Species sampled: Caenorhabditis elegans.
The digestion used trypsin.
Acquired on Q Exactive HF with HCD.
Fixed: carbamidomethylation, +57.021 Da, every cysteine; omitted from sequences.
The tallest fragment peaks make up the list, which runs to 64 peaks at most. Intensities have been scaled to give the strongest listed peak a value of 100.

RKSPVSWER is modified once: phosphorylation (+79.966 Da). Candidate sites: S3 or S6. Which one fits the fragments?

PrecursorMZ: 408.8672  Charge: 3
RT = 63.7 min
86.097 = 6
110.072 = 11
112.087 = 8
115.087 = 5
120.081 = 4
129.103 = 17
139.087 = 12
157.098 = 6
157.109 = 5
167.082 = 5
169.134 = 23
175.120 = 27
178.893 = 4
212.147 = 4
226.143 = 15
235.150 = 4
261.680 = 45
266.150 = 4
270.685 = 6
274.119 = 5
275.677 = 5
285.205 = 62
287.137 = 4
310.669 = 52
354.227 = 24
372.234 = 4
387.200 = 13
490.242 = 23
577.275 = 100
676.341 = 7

The modification lies on S3, hence RKS[Phospho]PVSWER. Modification at S3 explains y6++ at 387.200, y4 at 577.275 and y5 at 676.341; modification at S6 does not.

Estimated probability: 99%
Interpreted peaks: 112.087 is imm(R-NH3), 157.109 is y1-H2O, 175.120 is y1, 226.143 is b4-H3PO4++, 274.119 is int SW, 275.677 is b5-H3PO4++, 285.205 is b2, 287.137 is y2-NH3, 354.227 is b3-H3PO4, 387.200 is y6++, 490.242 is y3, 577.275 is y4, 676.341 is y5